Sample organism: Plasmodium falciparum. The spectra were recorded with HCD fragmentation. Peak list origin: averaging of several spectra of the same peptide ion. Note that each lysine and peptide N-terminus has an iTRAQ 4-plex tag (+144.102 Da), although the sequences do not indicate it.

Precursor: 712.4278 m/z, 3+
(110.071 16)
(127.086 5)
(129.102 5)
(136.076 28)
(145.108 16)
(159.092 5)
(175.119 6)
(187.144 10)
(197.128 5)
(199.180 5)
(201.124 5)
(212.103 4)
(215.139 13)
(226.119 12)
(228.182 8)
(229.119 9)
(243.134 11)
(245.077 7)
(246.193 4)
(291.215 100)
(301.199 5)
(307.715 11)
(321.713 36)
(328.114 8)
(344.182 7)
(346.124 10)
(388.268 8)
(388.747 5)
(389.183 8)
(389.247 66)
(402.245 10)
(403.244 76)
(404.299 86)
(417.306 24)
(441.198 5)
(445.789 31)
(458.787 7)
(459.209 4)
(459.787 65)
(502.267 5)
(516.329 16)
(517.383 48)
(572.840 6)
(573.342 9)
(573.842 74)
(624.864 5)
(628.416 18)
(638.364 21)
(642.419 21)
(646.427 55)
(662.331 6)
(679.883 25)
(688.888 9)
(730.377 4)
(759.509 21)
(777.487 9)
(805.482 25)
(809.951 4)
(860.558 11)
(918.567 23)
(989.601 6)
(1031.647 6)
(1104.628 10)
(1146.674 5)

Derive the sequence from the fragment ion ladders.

The precursor is at m/z 712.4278, its charge is 3+, and its neutral mass is 2134.262 Da.

Here is the y series, read from the C-terminus and starting from water plus a proton (19.018):
y1 291.215: +272.197 = K(+144.10)
y2 404.299: +113.084 = L/I
y3 517.383: +113.084 = L/I
y4 646.427: +129.044 = E
y5 759.509: +113.082 = L/I
y6 860.558: +101.049 = T
y7 989.601: +129.043 = E
y8 1104.628: +115.027 = D
Difference between MH+ and the last y ion: 1030.64 = a gap, not read here

For the b series, read from the N-terminus and start from a proton (1.007):
b1 417.306: +416.299 = K(+144.10) with the terminal +144.10
b3 642.419: +225.113 = a gap (could be P + Q, in either order)
b4 805.482: +163.063 = Y
b5 918.567: +113.085 = L/I
b6 1031.647: +113.080 = L/I
b7 1146.674: +115.027 = D

From these steps alone: K<gap 225.113>YLLDETLELLK. Mass does not tell L from I, so L stands for either.

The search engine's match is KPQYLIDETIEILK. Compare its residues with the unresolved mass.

225.113 Da is PQ, whose residues add up to 225.111.
Peptide mass: 2134.261 Da (calculated).

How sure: 0.99
Interpreted peaks: 136.076 = immonium Y | 145.108 = cleaved tag | 187.144 = internal TI-CO | 197.128 = internal TI-H2O | 201.124 = internal ID-CO | 215.139 = internal TI | 226.119 = internal PQ | 229.119 = internal ID | 243.134 = internal IE | 245.077 = internal DE | 291.215 = y1 | 321.713 = b3++ | 328.114 = internal DET-H2O | 344.182 = internal ETI | 346.124 = internal DET | 389.183 = internal PQY | 403.244 = b4++ | 404.299 = y2 | 417.306 = b1 | 459.209 = internal IDET | 459.787 = b5++ | 502.267 = internal PQYL | 516.329 = b6++ | 517.383 = y3 | 573.842 = b7++ | 628.416 = y4-H2O | 638.364 = b8++ | 642.419 = b3 | 646.427 = y4 | 679.883 = b9-H2O++ | 688.888 = b9++ | 730.377 = internal PQYLID | 759.509 = y5 | 777.487 = a4 | 805.482 = b4 | 809.951 = b11++ | 860.558 = y6 | 918.567 = b5 | 989.601 = y7 | 1031.647 = b6 | 1104.628 = y8 | 1146.674 = b7